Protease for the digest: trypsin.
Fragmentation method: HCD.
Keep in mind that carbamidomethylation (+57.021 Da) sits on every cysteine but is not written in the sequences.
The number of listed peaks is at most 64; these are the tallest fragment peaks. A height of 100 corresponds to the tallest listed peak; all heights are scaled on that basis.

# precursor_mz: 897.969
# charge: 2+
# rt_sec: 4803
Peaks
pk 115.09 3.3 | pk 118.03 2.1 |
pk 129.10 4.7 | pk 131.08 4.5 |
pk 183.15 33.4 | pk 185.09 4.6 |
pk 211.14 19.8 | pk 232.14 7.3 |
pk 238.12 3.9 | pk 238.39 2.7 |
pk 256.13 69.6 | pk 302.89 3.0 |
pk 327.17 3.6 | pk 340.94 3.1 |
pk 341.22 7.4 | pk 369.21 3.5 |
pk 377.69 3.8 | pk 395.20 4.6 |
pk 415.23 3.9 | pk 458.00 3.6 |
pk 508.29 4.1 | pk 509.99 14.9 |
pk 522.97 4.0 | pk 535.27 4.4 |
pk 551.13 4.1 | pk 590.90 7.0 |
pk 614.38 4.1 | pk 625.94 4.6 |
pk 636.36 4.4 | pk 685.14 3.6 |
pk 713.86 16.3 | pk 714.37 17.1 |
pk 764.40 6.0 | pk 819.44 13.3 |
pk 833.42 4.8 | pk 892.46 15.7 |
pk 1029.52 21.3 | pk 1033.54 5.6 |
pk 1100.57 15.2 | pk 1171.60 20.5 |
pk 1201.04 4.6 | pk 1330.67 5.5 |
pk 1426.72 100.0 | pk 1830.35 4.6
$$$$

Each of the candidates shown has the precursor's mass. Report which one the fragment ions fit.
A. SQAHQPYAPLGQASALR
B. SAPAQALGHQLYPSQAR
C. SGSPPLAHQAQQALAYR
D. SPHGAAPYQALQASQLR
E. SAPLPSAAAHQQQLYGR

Answer: E

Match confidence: 0.98
Assigned peaks: a2 = 131.08 | int(PL-CO) = 183.15 | int(PS) = 185.09 | int(PL) = 211.14 | y2 = 232.14 | b3-H2O = 238.12 | b3 = 256.13 | int(PSAA) = 327.17 | a4 = 341.22 | b4 = 369.21 | y3 = 395.20 | y4 = 508.29 | y13++ = 713.86 | y13++ isotope = 714.37 | y6 = 764.40 | y7 = 892.46 | y8 = 1029.52 | y9 = 1100.57 | y10 = 1171.60 | y13 = 1426.72